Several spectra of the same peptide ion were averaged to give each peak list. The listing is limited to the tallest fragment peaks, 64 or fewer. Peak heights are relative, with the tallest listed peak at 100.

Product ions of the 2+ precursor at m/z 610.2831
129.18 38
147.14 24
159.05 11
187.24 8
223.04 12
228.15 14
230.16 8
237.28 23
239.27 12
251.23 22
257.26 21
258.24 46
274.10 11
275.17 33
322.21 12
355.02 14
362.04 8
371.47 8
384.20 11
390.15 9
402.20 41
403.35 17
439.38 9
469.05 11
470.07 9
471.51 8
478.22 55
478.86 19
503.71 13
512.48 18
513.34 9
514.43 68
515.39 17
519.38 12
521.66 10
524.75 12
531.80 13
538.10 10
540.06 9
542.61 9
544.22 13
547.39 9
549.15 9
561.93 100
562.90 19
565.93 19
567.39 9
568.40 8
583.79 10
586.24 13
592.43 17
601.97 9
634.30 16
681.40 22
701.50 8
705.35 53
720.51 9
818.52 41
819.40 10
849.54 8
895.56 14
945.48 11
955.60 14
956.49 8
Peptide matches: {"TYHLADEDQK": "99%"}
Modified residues: none; Theoretical neutral mass: 1218.5517 Da; Cleavages seen: 8 of 9
Matched peaks:
129.18	y1-H2O+
147.14	y1+
257.26	y2-H2O+
275.17	y2+
384.20	b3-H2O+
390.15	y3+
402.20	b3+
478.22	y8++
519.38	y4+
586.24	b5+
634.30	y5+
701.50	b6+
705.35	y6+
818.52	y7+
819.40	y7+ isotope
945.48	b8+
955.60	y8+
956.49	y8+ isotope

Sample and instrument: The sample comes from Zea mays. Fragmentation type: HCD. Fragment masses are of low resolution, good to about 0.5 m/z.